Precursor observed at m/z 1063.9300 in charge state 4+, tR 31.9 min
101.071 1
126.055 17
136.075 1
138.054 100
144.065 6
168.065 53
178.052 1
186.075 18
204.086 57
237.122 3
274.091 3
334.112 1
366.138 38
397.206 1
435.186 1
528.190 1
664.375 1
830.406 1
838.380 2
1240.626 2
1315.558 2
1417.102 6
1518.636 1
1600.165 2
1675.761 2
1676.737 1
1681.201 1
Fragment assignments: nothing assigned
Plausible peptides: no confident match

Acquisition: In terms of species, the sample is from Equus caballus. Conditions of this sample: material: pregnant mare serum gonadotropin product; product: company A. Proteins were proteolysed with trypsin. Measurements were performed with Q Exactive as the instrument.